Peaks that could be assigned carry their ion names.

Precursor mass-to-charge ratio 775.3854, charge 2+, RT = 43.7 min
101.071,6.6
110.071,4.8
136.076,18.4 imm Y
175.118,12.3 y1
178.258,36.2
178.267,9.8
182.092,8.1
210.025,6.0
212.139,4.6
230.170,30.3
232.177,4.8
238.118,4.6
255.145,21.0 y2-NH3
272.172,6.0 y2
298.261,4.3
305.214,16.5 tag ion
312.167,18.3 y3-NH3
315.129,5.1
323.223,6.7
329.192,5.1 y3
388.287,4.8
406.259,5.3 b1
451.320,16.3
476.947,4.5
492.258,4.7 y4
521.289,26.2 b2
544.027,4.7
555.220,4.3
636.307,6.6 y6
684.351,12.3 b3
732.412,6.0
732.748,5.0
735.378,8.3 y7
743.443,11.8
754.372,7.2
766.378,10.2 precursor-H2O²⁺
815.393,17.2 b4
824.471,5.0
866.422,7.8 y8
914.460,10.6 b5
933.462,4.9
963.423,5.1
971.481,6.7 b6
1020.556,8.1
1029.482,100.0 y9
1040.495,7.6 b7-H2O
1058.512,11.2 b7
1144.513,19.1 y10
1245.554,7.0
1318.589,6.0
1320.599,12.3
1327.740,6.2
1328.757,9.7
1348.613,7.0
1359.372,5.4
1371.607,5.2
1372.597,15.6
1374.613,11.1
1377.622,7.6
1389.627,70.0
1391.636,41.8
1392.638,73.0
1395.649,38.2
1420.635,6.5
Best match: [TMTpro]-TDYMVGSYGPR (very strong)
Elemental formula: C62[13C]7H105N15[15N]2O21S
Calculated monoisotopic mass: 1548.7567 Da
Mass error: -0.3 ppm
Explained intensity: 39%
Backbone bonds with an ion: 10 of 10
Organism: Mus musculus
Order not fixed by the main ion series: none

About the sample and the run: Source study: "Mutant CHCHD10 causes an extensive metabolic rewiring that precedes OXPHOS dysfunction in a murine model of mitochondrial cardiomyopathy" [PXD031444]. Species: Mus musculus. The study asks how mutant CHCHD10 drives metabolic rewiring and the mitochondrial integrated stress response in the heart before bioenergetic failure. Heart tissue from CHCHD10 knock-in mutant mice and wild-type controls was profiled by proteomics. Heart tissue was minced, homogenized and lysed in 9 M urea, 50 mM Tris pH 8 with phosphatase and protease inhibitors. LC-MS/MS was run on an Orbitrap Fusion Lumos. The sample: material: heart. The enzyme used for digestion was trypsin. MS/MS on Orbitrap Fusion Lumos, fragmentation by HCD.